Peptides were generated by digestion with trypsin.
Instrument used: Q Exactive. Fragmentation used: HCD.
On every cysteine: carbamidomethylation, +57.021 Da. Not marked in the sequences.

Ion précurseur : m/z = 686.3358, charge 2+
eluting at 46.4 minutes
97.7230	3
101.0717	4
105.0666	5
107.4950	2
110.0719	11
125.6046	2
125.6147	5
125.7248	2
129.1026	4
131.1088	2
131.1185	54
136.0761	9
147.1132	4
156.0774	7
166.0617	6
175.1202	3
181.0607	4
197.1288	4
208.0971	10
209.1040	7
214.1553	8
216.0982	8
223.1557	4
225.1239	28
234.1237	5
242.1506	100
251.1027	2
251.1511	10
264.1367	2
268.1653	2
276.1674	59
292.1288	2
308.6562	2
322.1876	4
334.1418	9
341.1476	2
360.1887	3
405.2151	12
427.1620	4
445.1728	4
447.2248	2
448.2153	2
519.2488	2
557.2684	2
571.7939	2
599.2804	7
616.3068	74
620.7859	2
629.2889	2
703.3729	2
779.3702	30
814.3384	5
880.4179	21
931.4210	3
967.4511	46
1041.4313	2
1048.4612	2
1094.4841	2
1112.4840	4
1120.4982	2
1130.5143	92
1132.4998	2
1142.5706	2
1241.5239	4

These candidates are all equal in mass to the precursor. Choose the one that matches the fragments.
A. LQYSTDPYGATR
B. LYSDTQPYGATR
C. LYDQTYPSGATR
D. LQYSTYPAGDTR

Select D (LQYSTYPAGDTR). b and y ion matches: 8 for A, 3 for B, 2 for C and 12 for D.

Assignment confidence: secure
Ion assignments:
ion	m/z
immonium Q	101.0717
immonium Y	136.0761
y1+	175.1202
a2+	214.1553
b2-NH3+	225.1239
b2+	242.1506
int(YS)	251.1027
int(QY-CO)	264.1367
y2+	276.1674
int(QY)	292.1288
y6++	308.6562
int(PAGD)	341.1476
b3+	405.2151
y4+	448.2153
y5+	519.2488
y6-NH3+	599.2804
y6+	616.3068
y11-H2O++	620.7859
y7+	779.3702
y8+	880.4179
y9+	967.4511
y10+	1130.5143